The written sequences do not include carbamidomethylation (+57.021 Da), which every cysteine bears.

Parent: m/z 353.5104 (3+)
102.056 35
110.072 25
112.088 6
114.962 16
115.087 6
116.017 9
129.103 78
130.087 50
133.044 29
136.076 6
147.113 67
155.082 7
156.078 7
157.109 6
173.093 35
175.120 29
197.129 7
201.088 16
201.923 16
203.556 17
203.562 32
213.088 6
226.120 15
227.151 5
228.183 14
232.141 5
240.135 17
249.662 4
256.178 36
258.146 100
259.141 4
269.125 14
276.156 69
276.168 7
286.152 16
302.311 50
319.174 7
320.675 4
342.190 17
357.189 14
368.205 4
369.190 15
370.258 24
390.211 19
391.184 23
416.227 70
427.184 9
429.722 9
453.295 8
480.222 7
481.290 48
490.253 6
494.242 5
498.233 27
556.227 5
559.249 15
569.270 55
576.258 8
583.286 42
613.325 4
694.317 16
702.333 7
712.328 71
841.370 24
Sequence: AERPDVDEK (prob. 99%)
Calculated monoisotopic mass: 1057.5040 Da
Precursor error: +5.1 ppm
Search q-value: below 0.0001
Neutral mass: 1057.509 Da
Order taken from the database: P4-D5
Annotation: imm. E (102.06), imm. R-NH3 (112.09), y1-H2O (129.10), y1-NH3 (130.09), y1 (147.11), a2 (173.09), b2 (201.09), y2-H2O (258.15), y2 (276.16), b3 (357.19), internal RPD (369.19), y3 (391.18), internal PDVD (427.18), y7++ (429.72), y4 (490.25), y8++ (494.24), internal ERPD (498.23), internal PDVDE (556.23), b5 (569.27), y6 (702.33)

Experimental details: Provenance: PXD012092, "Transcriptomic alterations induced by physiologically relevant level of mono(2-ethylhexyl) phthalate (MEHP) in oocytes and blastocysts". Sampled organism(s): Bos taurus. Recorded for this sample: material: in vitro matured oocytes (pool of 200). Digestion protease: trypsin. Note that the instrument was Q Exactive.